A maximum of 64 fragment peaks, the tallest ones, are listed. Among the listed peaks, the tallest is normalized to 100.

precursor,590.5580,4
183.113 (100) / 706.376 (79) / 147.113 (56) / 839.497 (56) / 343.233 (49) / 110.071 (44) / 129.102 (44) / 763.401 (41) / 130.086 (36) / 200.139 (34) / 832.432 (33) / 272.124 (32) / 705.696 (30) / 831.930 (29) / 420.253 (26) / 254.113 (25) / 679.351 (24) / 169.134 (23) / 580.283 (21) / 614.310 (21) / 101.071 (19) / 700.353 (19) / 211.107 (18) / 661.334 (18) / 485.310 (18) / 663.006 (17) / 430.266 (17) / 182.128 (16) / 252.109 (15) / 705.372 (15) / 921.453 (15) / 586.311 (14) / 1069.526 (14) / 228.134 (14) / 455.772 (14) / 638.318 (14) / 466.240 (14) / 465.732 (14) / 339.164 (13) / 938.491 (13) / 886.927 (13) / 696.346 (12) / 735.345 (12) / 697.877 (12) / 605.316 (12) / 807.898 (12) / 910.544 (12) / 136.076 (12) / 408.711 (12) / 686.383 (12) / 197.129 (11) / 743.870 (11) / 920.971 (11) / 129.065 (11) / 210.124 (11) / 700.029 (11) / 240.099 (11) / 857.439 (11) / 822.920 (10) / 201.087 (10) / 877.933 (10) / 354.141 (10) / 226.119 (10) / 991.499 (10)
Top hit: QVQQNVHNPIRTEEGQASPVK
Match probability: 90%
PTMs: none; Formula: C99H163N33O34; Explained intensity: 52%; Backbone bonds with an ion: 9 of 20
Peaks accounted for: y1 147.113, y3 343.233, y4 430.266, y7 686.383, y13^2 706.376, y14^2 763.401, y15^2 831.930, y17^2 938.491, b2 228.134, y1-H2O 129.102, y1-NH3 130.086, y15-H2O^2 822.920, b2-H2O 210.124, b2-NH3 211.107, b3-NH3 339.164, b4-H2O 466.240, b5-H2O 580.283, b6-H2O 679.351, b7-H2O^2 408.711, b8-H2O^2 465.732, b16-NH3^2 921.453, a1 101.071, a2 200.139, int. PV-CO 169.134, int. PV 197.129, int. HN 252.109, imm. H 110.071, y15^2 M+1 832.432

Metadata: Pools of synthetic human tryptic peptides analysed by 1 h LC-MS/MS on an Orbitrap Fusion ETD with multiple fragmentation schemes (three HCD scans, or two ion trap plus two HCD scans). Recorded for this sample: run type: standard. Spectra were acquired by HCD fragmentation. The peptides are synthetic standards.